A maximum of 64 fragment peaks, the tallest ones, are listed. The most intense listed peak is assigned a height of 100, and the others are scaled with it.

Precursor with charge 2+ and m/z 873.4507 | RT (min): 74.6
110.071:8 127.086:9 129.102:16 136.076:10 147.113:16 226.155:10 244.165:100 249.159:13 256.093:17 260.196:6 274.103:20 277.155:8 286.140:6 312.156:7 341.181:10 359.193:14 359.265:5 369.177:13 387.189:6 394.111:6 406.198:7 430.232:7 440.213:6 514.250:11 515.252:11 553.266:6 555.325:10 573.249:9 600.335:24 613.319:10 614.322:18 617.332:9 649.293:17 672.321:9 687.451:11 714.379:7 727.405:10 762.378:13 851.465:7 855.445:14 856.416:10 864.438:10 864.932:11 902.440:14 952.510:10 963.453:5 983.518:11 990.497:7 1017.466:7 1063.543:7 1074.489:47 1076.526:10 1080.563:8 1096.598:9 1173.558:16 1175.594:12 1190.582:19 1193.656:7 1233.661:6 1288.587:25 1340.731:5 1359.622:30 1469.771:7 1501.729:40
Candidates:
  YIEFLQTGLENYKK (0.90)
Calculated mass: 1744.9036 Da
Precursor mass error: -9.6 ppm
Intensity explained: 15%
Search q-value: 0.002
Measured neutral mass: 1744.887 Da
Matched peaks:
- y1-H2O, 129.102
- immonium Y, 136.076
- y1, 147.113
- a2, 249.159
- b2, 277.155
- b3, 406.198
- b4, 553.266
- y7, 851.465
- y8, 952.510
- y9-NH3, 1063.543
- y9, 1080.563
- y10, 1193.656
- y11, 1340.731
- y12, 1469.771

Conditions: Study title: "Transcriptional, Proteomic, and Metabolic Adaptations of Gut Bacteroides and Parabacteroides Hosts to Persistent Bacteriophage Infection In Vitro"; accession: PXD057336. Digestion of the proteins employed trypsin. Fragmentation was carried out by HCD, with Orbitrap Exploris 480 as the instrument.